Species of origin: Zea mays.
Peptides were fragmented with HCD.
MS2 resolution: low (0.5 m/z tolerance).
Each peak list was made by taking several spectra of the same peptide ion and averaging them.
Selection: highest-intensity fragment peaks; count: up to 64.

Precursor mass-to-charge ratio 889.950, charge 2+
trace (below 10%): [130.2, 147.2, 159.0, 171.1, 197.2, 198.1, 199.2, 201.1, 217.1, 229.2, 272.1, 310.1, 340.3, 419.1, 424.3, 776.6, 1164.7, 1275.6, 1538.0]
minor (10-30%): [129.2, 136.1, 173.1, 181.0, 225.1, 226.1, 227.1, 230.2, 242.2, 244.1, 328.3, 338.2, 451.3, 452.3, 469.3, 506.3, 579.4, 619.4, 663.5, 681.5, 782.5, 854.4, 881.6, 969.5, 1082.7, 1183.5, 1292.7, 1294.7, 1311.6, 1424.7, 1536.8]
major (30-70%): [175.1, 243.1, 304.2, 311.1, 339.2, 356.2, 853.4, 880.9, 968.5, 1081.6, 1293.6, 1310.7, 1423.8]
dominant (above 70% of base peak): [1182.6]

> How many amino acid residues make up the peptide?
Number of residues: 15.

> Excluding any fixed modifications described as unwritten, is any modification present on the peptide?
Nope.

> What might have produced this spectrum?
QNILQTIDAYISDER
How sure: 0.99

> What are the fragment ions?
- 136.1: imm(Y)
- 175.1: y1
- 225.1: b2-H2O
- 243.1: b2
- 304.2: y2
- 328.3: a3
- 338.2: b3-H2O
- 339.2: b3-NH3
- 356.2: b3
- 419.1: y3
- 451.3: b4-H2O
- 469.3: b4
- 506.3: y4
- 579.4: b5-H2O
- 619.4: y5
- 681.5: b6-NH3
- 782.5: y6
- 853.4: y7
- 854.4: y7 13C
- 880.9: p-H2O 2+
- 968.5: y8
- 969.5: y8 13C
- 1081.6: y9
- 1082.7: y9 13C
- 1182.6: y10
- 1183.5: y10 13C
- 1292.7: y11-H2O
- 1293.6: y11-NH3
- 1294.7: y11-NH3 13C
- 1310.7: y11
- 1311.6: y11 13C
- 1423.8: y12
- 1424.7: y12 13C
- 1536.8: y13
- 1538.0: y13 13C